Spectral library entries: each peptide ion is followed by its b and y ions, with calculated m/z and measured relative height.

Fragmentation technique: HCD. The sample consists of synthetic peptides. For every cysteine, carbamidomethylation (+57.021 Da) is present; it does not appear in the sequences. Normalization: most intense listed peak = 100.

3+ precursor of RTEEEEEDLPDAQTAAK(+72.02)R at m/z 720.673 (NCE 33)
m=175.119;h=10 <y1>
m=258.156;h=1 <b2>
m=259.158;h=1 <y4^2+>
m=375.235;h=4 <y2>
m=387.199;h=3 <b3>
m=387.667;h=1 <b6^2+>
m=446.272;h=10 <y3>
m=452.188;h=1 <b7^2+>
m=509.702;h=1 <b8^2+>
m=515.270;h=19 <y9^2+>
m=516.241;h=4 <b4>
m=517.309;h=19 <y4>
m=566.244;h=1 <b9^2+>
m=571.812;h=1 <y10^2+>
m=618.357;h=31 <y5>
m=645.284;h=10 <b5>
m=746.416;h=15 <y6>
m=774.326;h=13 <b6>
m=817.453;h=21 <y7>
m=903.369;h=6 <b7>
m=932.480;h=17 <y8>
m=1018.396;h=100 <b8>
m=1029.532;h=47 <y9>
m=1131.480;h=35 <b9>
m=1142.616;h=1 <y10>
m=1257.643;h=1 <y11>
m=1343.560;h=5 <b11>
m=1414.597;h=2 <b12>

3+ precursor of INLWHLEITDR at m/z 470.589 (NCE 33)
m=175.119;h=45 <y1>
m=228.134;h=37 <b2>
m=290.146;h=5 <y2>
m=341.218;h=4 <b3>
m=391.194;h=23 <y3>
m=442.235;h=79 <y7^2+>
m=504.278;h=34 <y4>
m=535.275;h=23 <y8^2+>
m=591.817;h=6 <y9^2+>
m=633.320;h=62 <y5>
m=648.838;h=13 <y10^2+>
m=664.357;h=5 <b5>
m=746.404;h=100 <y6>
m=883.463;h=86 <y7>
m=1069.542;h=24 <y8>

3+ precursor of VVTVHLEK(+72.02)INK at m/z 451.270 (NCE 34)
m=147.113;h=28 <y1>
m=199.144;h=19 <b2>
m=261.156;h=41 <y2>
m=300.192;h=3 <b3>
m=374.240;h=15 <y3>
m=477.274;h=100 <y7^2+>
m=526.809;h=12 <y8^2+>
m=574.356;h=15 <y4>
m=577.332;h=12 <y9^2+>
m=626.867;h=11 <y10^2+>
m=703.398;h=45 <y5>
m=816.483;h=61 <y6>
m=953.541;h=39 <y7>
m=1052.610;h=5 <y8>

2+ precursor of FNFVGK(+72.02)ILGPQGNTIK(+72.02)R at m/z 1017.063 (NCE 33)
m=175.119;h=12 <y1>
m=262.119;h=52 <b2>
m=375.235;h=8 <y2>
m=409.187;h=29 <b3>
m=488.319;h=3 <y3>
m=508.255;h=3 <b4>
m=565.277;h=3 <b5>
m=589.367;h=4 <y4>
m=703.410;h=3 <y5>
m=760.431;h=8 <y6>
m=765.393;h=4 <b6>
m=878.477;h=3 <b7>
m=888.490;h=1 <y7>
m=985.543;h=41 <y8>
m=1042.564;h=100 <y9>
m=1155.648;h=71 <y10>
m=1268.732;h=31 <y11>
m=1468.848;h=7 <y12>
m=1525.870;h=32 <y13>
m=1624.938;h=5 <y14>

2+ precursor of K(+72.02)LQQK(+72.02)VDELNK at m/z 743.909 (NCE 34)
m=147.113;h=43 <y1>
m=261.156;h=86 <y2>
m=314.207;h=84 <b2>
m=374.240;h=43 <y3>
m=442.266;h=74 <b3>
m=503.282;h=51 <y4>
m=570.325;h=23 <b4>
m=618.309;h=100 <y5>
m=717.378;h=69 <y6>
m=770.441;h=19 <b5>
m=869.509;h=9 <b6>
m=917.494;h=85 <y7>
m=1045.552;h=40 <y8>
m=1173.611;h=59 <y9>
m=1286.695;h=24 <y10>

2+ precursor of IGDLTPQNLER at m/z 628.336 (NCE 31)
m=171.113;h=9 <b2>
m=175.119;h=27 <y1>
m=286.140;h=45 <b3>
m=304.162;h=9 <y2>
m=378.704;h=7 <y6^2+>
m=399.224;h=12 <b4>
m=417.246;h=3 <y3>
m=500.271;h=7 <b5>
m=531.289;h=8 <y4>
m=659.347;h=6 <y5>
m=725.383;h=1 <b7>
m=756.400;h=100 <y6>
m=857.448;h=32 <y7>
m=970.532;h=6 <y8>
m=1085.559;h=6 <y9>
m=1142.580;h=15 <y10>

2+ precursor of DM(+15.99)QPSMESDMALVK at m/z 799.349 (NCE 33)
m=147.113;h=24 <y1>
m=246.181;h=14 <y2>
m=263.070;h=94 <b2>
m=359.265;h=8 <y3>
m=391.128;h=22 <b3>
m=430.302;h=15 <y4>
m=561.343;h=17 <y5>
m=604.289;h=5 <y11^2+>
m=676.370;h=5 <y6>
m=763.402;h=18 <y7>
m=892.444;h=20 <y8>
m=1023.485;h=9 <y9>
m=1110.517;h=17 <y10>
m=1207.570;h=100 <y11>